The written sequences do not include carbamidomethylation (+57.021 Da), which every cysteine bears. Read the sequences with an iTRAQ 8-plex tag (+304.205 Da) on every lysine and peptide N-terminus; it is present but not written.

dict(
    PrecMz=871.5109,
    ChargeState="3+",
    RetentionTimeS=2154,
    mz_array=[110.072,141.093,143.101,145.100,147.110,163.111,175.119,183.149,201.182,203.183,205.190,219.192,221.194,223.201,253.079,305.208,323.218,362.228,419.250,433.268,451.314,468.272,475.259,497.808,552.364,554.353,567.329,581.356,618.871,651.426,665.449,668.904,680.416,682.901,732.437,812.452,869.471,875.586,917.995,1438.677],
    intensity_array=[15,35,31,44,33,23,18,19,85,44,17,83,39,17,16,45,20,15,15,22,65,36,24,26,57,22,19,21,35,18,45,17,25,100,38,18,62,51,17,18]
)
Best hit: QKEIEQVCNPIITK (0.99)
Mods: only the fixed ones
Calculated monoisotopic mass: 2611.5135 Da
Bonds covered: 12 of 13
Assigned peaks: {"y1": 451.31, "y2": 552.36, "y3": 665.45, "y5": 875.59, "b1": 433.27, "b3²⁺": 497.81, "b4²⁺": 554.35, "b5²⁺": 618.87, "b6²⁺": 682.90, "b7²⁺": 732.44, "b8²⁺": 812.45, "b9²⁺": 869.47, "b10²⁺": 918.00}

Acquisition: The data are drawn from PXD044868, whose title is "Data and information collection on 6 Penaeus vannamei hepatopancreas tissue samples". Species sampled: Penaeus vannamei. Recorded for this sample: material: hepatopancreas; treatment: white spot syndrome virus infection; time: 12 h post infection. The proteins underwent trypsin digestion. The data come from Q Exactive HF.